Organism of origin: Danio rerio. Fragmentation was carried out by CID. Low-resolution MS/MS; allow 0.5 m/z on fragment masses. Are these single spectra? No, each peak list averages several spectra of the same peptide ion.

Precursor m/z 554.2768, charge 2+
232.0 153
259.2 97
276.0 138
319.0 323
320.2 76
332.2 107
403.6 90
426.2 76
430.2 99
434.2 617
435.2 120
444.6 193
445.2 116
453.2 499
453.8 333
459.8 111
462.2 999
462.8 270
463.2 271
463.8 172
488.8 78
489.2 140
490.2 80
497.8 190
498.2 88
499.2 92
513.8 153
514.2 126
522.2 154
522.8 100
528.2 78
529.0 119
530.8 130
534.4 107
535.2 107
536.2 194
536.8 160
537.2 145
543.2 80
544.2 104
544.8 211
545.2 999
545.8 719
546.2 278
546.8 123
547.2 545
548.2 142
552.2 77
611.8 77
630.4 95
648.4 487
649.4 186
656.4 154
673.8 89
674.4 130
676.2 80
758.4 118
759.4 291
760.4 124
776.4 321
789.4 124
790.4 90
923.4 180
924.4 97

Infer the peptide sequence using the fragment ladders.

Precursor: m/z 554.2768; charge: 2+; neutral mass: 1106.539 Da.

y ladder from the C-terminus, baseline water + proton = 19.018:
y2 232.0: +213.0 = perhaps G + R, or N + V (order unknown)
y3 319.0: +87.0 = S
y4 434.2: +115.2 = D
y5 547.2: +113.0 = L/I
y6 648.4: +101.2 = T
y7 776.4: +128.0 = K/Q
y8 923.4: +147.0 = perhaps F, or M(+15.99)
Intact peptide (MH+) less the final y ion: 184.1 = perhaps A + L/I, or P + S (order unknown)

b series, N-terminal end first, starting from the mass of a proton (1.007):
b 332.2: +331.2 = an unread stretch
b 674.4: +342.2 = perhaps R + W (order unknown)
b 789.4: +115.0 = D
Beyond the last b ion, up to the whole peptide (MH+, less water): 300.1 = perhaps H + Y, or N + W (order unknown)

The steps fix [184.1][147.0](K/Q)TLDS[213.0], where a mass stands for residues that they leave open. L stands for leucine or isoleucine, which have the same mass.

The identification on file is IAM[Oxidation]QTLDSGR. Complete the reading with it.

Gap 184.1 -> IA (184.121)
Gap 147.0 -> M[Oxidation] (147.035)
Gap 213.0 -> GR (213.123)
The peptide's calculated mass is 1106.539 Da.

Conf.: very strong, 99%
Peak assignments: y2 (232.0); y3 (319.0); b3 (332.2); y4 (434.2); y4+i (435.2); y8^2 (462.2); y9-H2O^2 (488.8); y9^2 (497.8); b5-H2O (543.2); b5-NH3 (544.2); parent-H2O^2 (545.2); y5 (547.2); y5+i (548.2); y6 (648.4); y6+i (649.4); b6-H2O (656.4); b6 (674.4); y7-H2O (758.4); y7 (776.4); b7 (789.4); y8 (923.4); y8+i (924.4)